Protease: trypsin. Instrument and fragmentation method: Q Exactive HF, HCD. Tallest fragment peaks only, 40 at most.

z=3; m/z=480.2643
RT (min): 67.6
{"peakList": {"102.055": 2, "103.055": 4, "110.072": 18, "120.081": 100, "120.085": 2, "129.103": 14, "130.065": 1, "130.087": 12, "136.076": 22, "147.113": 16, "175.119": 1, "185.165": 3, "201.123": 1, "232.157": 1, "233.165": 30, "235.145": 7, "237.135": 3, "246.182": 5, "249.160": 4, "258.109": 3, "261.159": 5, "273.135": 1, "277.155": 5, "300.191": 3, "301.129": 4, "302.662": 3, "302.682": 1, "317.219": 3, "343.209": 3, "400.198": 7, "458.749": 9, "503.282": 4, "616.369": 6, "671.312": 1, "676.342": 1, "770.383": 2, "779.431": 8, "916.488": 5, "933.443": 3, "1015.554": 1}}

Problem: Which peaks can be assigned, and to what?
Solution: 147.113 y_1, 246.182 y_2, 317.219 y_3, 503.282 y_5, 616.369 y_6, 779.431 y_7, 916.488 y_8, 458.749 y_8++, 1015.554 y_9, 261.159 b_2, 129.103 y_1-H2O, 130.087 y_1-NH3, 300.191 y_3-NH3, 233.165 a_2, 237.135 internal-VH, 249.160 internal-LY-CO, 258.109 internal-GEA, 273.135 internal-HY-CO, 277.155 internal-LY, 301.129 internal-HY, 400.198 internal-YVH, 102.055 immonium E, 110.072 immonium H, 120.081 immonium F, 136.076 immonium Y

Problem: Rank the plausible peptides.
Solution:
#1 FLYVHYLGEAVK, probability 99%